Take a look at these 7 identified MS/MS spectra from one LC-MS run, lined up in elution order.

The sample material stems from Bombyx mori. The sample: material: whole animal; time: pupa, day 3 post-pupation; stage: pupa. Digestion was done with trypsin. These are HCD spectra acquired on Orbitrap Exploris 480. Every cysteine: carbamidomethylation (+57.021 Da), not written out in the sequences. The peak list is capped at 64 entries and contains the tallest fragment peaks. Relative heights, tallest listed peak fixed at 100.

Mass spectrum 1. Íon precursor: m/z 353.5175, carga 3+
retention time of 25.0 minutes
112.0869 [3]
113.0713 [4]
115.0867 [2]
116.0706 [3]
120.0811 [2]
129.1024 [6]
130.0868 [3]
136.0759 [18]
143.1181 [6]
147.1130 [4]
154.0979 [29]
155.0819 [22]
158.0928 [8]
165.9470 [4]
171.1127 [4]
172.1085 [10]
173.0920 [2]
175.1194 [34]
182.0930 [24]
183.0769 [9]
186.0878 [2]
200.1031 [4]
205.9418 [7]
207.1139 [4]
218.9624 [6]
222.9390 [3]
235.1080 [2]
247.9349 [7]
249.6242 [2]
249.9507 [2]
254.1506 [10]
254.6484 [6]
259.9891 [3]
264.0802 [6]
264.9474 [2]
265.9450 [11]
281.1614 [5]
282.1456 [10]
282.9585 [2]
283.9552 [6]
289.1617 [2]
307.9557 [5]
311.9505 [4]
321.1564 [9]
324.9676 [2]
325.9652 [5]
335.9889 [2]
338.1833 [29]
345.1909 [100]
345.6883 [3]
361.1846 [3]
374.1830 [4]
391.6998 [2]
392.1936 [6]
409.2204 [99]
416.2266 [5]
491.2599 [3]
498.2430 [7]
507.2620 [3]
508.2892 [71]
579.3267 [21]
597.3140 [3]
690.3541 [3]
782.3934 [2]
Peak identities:
112.0869 → imm(R-NH3)
136.0759 → imm(Y)
158.0928 → y1-NH3
175.1194 → y1
249.6242 → y4++
361.1846 → y3
391.6998 → y7++
498.2430 → y4
597.3140 → y5
782.3934 → y7
Best candidate: IYGQVHGER (high, 90%)
Mods: none; Formula: C46H71N15O14; Precursor error: +0.2 ppm; Backbone bonds with an ion: 5 of 8

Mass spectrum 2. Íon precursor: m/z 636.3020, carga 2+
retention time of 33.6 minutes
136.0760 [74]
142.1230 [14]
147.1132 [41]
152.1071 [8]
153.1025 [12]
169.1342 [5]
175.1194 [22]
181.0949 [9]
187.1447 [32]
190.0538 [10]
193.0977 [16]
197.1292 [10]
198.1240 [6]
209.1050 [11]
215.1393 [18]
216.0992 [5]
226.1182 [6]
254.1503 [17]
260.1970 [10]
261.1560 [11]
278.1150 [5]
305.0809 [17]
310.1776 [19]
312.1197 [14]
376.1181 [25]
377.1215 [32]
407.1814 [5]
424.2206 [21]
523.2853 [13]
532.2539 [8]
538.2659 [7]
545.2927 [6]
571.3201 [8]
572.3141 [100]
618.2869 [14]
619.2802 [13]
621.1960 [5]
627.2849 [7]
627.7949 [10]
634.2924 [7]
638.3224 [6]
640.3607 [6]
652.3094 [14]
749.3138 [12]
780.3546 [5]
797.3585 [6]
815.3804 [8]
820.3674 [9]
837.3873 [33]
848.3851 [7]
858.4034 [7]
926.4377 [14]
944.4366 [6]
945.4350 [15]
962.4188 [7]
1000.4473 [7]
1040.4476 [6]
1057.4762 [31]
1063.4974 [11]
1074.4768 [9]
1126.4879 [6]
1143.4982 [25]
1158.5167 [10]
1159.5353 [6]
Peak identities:
136.0760 → imm(Y)
147.1132 → y1
187.1447 → a2
197.1292 → b2-H2O
215.1393 → b2
254.1503 → b3-H2O
261.1560 → y2
278.1150 → GYG internal
424.2206 → y3
538.2659 → y4
627.7949 → prec-NH3++
652.3094 → y5
780.3546 → y6
820.3674 → y7-NH3
837.3873 → y7
848.3851 → b8
1000.4473 → y8
1040.4476 → y9-NH3
1057.4762 → y9
1158.5167 → y10
Best candidate: LTGYGQNNYNK (high, 90%)
Mods: none; Formula: C55H82N16O19; Precursor error: -3.7 ppm; Backbone bonds with an ion: 10 of 10; Taxon: Bombyx mori

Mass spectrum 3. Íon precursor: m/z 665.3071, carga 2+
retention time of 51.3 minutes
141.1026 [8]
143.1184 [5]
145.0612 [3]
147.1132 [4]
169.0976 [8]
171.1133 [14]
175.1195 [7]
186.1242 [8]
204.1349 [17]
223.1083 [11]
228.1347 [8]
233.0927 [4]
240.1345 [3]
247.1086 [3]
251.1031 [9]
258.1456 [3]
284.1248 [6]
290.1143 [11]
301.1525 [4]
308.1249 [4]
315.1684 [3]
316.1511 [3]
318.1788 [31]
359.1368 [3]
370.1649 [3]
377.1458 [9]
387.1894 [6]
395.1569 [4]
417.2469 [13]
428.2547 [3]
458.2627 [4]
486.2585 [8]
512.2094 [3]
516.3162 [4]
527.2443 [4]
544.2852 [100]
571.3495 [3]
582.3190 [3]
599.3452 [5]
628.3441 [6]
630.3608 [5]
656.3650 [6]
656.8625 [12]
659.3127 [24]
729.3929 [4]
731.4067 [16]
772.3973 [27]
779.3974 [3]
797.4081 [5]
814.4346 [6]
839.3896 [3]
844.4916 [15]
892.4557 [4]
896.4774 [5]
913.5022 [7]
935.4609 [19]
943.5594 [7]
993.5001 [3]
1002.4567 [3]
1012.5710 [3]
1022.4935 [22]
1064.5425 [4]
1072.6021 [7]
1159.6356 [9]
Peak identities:
145.0612 → b2
175.1195 → y1
290.1143 → b3-H2O
308.1249 → b3
377.1458 → b4-H2O
395.1569 → b4
544.2852 → y5
659.3127 → y6
772.3973 → y7
935.4609 → y8
1022.4935 → y9
Best candidate: GSYSYIDPSGQR (very high, 99%)
Mods: none; Formula: C57H84N16O21; Precursor error: -0.0 ppm; Backbone bonds with an ion: 7 of 11; Taxon: Bombyx mori

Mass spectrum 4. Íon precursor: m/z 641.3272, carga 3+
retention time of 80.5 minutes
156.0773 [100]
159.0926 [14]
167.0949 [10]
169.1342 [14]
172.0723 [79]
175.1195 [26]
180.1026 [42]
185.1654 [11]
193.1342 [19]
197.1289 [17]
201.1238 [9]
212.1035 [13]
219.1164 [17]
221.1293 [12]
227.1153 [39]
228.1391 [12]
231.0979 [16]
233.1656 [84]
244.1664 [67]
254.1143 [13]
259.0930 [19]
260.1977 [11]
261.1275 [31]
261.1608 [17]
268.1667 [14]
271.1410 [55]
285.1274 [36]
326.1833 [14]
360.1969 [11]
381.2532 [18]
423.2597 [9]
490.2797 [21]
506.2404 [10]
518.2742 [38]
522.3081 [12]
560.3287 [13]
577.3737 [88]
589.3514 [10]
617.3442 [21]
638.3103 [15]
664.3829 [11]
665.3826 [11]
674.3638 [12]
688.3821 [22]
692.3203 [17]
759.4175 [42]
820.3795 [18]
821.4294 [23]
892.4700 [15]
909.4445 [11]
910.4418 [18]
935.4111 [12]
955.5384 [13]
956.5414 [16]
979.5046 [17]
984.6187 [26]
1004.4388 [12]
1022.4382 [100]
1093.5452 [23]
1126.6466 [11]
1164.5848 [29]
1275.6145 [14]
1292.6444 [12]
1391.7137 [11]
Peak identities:
172.0723 → b2
254.1143 → b3-NH3
260.1977 → y2
271.1410 → b3
360.1969 → VLM(+15.99) internal
423.2597 → y3
638.3103 → y11-NH3++
674.3638 → y5
821.4294 → y6
892.4700 → y7
979.5046 → y8
1093.5452 → y9
1164.5848 → y10
1275.6145 → y11-NH3
1292.6444 → y11
1391.7137 → y12
Best candidate: NGVLM(+15.99)VQANSAFNHYLK (very high, 99%)
Mods: oxidation on M5; Formula: C85H132N24O25S; Precursor error: +4.2 ppm; Backbone bonds with an ion: 12 of 16; Taxon: Bombyx mori
Likely also present: FISDQWMEAR (2+, m/z 641.80): y1 175.1195, b2 261.1608, y4 506.2404, y5 692.3203, y6 820.3795, y7 935.4111, y8 1022.4382

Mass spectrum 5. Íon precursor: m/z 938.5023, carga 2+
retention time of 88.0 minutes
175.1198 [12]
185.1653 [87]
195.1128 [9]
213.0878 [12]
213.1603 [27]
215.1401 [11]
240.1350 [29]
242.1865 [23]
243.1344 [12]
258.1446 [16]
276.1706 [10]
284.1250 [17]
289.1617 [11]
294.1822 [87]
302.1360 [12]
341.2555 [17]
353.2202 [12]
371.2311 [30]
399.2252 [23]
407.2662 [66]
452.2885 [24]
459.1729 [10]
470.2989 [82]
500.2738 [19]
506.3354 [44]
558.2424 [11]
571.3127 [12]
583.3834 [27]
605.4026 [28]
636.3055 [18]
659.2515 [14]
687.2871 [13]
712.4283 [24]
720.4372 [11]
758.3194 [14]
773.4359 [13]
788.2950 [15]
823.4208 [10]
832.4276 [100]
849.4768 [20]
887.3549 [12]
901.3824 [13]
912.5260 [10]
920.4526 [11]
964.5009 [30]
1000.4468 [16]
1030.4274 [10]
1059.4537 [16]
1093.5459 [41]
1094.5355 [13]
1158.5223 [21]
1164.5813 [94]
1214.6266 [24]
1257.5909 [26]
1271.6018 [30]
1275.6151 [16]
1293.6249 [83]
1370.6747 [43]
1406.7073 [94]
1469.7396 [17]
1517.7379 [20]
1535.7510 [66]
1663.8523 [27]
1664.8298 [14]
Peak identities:
185.1653 → a2
213.1603 → b2
215.1401 → EL-CO internal
240.1350 → KE-H2O internal
242.1865 → IK internal
243.1344 → EL internal
258.1446 → KE internal
276.1706 → y2-H2O
294.1822 → y2
341.2555 → b3
353.2202 → IKE-H2O internal
371.2311 → IKE internal
407.2662 → y3
452.2885 → b4-H2O
459.1729 → DEDV internal
470.2989 → b4
500.2738 → KELE internal
506.3354 → y4
583.3834 → b5
605.4026 → y5
636.3055 → b11++
712.4283 → b6
720.4372 → y6
823.4208 → y14-H2O++
832.4276 → y14++
849.4768 → y7
964.5009 → y8
1093.5459 → y9
1164.5813 → y10
1271.6018 → b11
1275.6151 → y11-H2O
1293.6249 → y11
1370.6747 → b12
1406.7073 → y12
1469.7396 → b13
1517.7379 → y13-H2O
1535.7510 → y13
1663.8523 → y14
Best candidate: VIKELEAEDEDVVLFK (very high, 99%)
Mods: none; Formula: C85H138N18O29; Precursor error: +1.2 ppm; Backbone bonds with an ion: 13 of 15; Taxon: Bombyx mori

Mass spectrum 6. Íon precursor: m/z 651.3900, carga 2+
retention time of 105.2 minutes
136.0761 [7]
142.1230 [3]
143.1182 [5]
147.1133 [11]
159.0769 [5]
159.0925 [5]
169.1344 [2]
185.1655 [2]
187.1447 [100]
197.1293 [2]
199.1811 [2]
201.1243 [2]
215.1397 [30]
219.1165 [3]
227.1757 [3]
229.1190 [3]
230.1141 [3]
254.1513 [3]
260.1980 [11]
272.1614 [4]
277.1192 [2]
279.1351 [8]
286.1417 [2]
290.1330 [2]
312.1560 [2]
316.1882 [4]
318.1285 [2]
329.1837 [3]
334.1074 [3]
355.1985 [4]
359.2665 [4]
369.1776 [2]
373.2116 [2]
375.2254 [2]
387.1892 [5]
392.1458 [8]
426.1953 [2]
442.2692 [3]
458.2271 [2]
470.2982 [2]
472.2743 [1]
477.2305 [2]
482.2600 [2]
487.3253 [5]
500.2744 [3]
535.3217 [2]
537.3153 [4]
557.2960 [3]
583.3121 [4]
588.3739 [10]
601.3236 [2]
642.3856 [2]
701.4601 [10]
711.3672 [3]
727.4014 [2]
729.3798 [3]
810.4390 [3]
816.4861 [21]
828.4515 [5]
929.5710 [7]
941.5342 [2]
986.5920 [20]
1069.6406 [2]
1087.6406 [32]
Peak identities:
147.1133 → y1
159.0769 → TG internal
187.1447 → a2
197.1293 → b2-H2O
201.1243 → LD-CO internal
215.1397 → b2
229.1190 → LD internal
230.1141 → TQ internal
254.1513 → LTG-H2O internal
260.1980 → y2
272.1614 → LTG internal
286.1417 → GLD internal
316.1882 → b3
329.1837 → TQV internal
355.1985 → b4-H2O
359.2665 → y3
373.2116 → b4
387.1892 → TGLD internal
442.2692 → LTQV internal
458.2271 → DLTQ internal
470.2982 → y4-NH3
487.3253 → y4
535.3217 → y10-H2O++
583.3121 → b6-H2O
588.3739 → y5
601.3236 → b6
642.3856 → prec-H2O++
701.4601 → y6
816.4861 → y7
929.5710 → y8
986.5920 → y9
1087.6406 → y10
Best candidate: TLTGLDLTQVLK (very high, 99%)
Mods: none; Formula: C58H104N14O19; Precursor error: +4.0 ppm; Backbone bonds with an ion: 10 of 11

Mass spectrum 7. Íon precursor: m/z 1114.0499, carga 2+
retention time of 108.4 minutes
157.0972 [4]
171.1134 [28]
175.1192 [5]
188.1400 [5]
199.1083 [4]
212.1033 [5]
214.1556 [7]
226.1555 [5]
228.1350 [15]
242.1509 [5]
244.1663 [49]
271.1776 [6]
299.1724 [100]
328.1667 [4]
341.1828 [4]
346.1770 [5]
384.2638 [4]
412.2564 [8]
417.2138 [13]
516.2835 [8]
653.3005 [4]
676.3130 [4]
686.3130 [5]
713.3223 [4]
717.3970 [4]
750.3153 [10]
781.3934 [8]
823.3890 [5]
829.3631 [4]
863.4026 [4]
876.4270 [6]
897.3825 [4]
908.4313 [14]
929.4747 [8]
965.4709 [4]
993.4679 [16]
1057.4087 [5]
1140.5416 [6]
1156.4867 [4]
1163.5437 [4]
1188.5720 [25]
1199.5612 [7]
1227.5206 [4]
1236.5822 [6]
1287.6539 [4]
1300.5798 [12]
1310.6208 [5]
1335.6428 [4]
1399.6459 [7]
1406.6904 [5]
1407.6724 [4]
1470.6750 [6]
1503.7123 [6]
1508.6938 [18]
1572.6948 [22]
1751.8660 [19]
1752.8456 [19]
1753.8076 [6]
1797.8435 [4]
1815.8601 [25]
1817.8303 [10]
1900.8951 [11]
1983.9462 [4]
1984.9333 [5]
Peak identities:
157.0972 → b2
175.1192 → y1
228.1350 → b3
750.3153 → y6
863.4026 → y7
1188.5720 → y10
1287.6539 → y11
1399.6459 → y12-NH3
1503.7123 → y13
1900.8951 → y16
Best candidate: GVAVPNWSEVPLDLTGCEQR (high, 90%)
Mods: only the fixed ones; Formula: C96H151N27O32S; Precursor error: +5.1 ppm; Backbone bonds with an ion: 9 of 19